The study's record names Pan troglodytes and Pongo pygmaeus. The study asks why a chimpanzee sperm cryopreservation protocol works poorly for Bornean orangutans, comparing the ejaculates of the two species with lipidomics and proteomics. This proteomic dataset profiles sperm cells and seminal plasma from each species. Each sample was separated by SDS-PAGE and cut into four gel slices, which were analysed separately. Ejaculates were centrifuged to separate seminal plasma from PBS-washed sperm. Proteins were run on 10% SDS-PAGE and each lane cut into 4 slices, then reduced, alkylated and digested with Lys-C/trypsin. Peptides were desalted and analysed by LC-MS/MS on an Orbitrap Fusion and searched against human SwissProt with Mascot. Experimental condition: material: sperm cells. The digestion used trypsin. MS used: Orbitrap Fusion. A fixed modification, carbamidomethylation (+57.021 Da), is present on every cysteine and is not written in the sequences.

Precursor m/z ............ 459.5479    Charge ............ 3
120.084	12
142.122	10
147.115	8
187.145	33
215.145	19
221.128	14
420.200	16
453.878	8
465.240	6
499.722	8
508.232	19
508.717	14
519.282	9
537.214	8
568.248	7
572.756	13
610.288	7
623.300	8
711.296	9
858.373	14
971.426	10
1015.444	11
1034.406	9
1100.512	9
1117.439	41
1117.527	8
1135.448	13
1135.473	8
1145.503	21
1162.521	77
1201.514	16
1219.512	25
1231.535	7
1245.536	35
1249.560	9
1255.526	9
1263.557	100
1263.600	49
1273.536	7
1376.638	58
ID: ITFPVDFVTGDK plus a calcium ion in place of two protons (+37.947 Da), site not determined
P(correct): 90%
Measured neutral mass: 1375.622 Da
Explained peaks: 147.115 y1+; 519.282 y5+; 1015.444 y9+; 508.232 y9++; 1162.521 y10+; 1263.557 y11+; 711.296 b6+; 858.373 b7+; 499.722 y9-NH3++; 1145.503 y10-NH3+; 572.756 y10-H2O++; 1245.536 y11-H2O+; 187.145 a2+; 453.878 prec-NH3+++; 120.084 immonium F